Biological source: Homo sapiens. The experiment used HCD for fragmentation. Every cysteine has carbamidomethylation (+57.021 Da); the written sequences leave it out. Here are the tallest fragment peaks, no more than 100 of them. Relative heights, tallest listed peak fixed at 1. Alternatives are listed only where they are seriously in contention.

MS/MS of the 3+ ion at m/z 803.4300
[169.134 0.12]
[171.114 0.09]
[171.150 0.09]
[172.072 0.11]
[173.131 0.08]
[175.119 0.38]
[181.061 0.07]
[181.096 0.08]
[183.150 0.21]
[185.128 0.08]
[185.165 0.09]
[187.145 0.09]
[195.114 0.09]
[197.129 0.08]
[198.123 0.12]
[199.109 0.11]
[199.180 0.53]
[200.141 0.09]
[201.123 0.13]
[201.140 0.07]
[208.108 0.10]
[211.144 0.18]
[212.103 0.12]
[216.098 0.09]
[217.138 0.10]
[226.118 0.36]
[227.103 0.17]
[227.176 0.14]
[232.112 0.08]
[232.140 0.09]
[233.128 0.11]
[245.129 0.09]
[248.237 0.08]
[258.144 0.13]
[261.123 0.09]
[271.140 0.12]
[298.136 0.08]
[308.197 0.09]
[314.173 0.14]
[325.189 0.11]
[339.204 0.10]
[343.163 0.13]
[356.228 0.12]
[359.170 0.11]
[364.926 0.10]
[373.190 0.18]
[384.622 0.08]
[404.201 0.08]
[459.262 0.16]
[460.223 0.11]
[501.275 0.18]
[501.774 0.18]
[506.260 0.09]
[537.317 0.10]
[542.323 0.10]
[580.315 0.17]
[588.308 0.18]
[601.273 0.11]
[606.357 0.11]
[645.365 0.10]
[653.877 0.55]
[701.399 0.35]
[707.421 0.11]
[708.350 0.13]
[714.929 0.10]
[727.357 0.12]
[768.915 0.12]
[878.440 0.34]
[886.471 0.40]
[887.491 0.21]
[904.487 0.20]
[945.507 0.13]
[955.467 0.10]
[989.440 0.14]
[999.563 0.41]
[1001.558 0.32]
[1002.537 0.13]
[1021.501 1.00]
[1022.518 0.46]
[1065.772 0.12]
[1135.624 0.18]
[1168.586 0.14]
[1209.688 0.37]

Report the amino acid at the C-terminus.
Arginine (R).

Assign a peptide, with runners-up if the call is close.
* VVDVQFDEGLPPILNALEVQGR	high

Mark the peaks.
653.877 is y12++; 999.563 is y9; 886.471 is y8; 175.119 is y1; 1209.688 is y11; 701.399 is y6; 588.308 is y5; 459.262 is y4; 989.440 is b9; 314.173 is b3; 343.163 is int(DVQ); 606.357 is int(PPILNA); 645.365 is y12-NH3++; 171.150 is a2; 308.197 is int(LPP); 232.140 is y2

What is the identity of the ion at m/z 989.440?
At m/z 989.440: b9, corresponding to the first 9 residues (VVDVQFDEG), charge 1+.

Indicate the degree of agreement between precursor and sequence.
Since the calculated m/z is 803.4322, the error works out to -2.7 ppm.